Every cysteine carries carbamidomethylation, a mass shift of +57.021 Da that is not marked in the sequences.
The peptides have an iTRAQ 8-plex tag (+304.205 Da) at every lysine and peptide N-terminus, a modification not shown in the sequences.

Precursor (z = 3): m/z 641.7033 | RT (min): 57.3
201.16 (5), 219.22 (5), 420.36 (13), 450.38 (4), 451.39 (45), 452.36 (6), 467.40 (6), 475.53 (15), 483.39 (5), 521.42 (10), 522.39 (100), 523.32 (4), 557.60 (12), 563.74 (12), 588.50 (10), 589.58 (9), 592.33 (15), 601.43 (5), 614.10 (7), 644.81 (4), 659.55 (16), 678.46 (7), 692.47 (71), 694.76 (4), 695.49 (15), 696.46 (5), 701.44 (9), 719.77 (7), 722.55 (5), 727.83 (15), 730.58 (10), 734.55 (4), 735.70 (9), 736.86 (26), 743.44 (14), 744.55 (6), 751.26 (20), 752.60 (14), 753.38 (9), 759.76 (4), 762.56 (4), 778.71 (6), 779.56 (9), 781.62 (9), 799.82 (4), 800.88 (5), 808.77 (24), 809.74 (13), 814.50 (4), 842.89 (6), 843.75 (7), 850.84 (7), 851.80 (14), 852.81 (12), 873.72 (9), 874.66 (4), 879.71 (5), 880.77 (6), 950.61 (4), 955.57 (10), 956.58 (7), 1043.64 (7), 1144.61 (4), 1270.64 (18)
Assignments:
y1: 451.39
y4: 722.55
y5: 779.56
y13^2: 781.62
b3: 588.50
b4: 659.55
b5: 730.58
b8: 1043.64
b9: 1144.61
b10^2: 601.43
b12^2: 701.44
b13^2: 736.86
y5-17: 762.56
y7-17: 950.61
b10-18^2: 592.33
b12-18^2: 692.47
b2 or y7-18^2: 475.53
y2 or b8^2: 522.39
y1 13C: 452.36
Top candidate: GILAAD[Dehydrated]ESTGSIAK
Confidence in the match: 0.60
Alternative assignments: GILAADE[Dehydrated]STGSIAK (prob. 0.20); GILAADES[Dehydrated]TGSIAK (prob. 0.10)
These differ only in where the modification sits.
Observed mass: 1922.088 Da

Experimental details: Organism(s): Rattus rattus. Conditions of this sample: material: INS-1E insulinoma cells; strain: INS-1E. The protease used was trypsin. Fragmentation by CID; spectra measured on LTQ Orbitrap Velos. Low-resolution MS/MS; allow 0.5 m/z on fragment masses.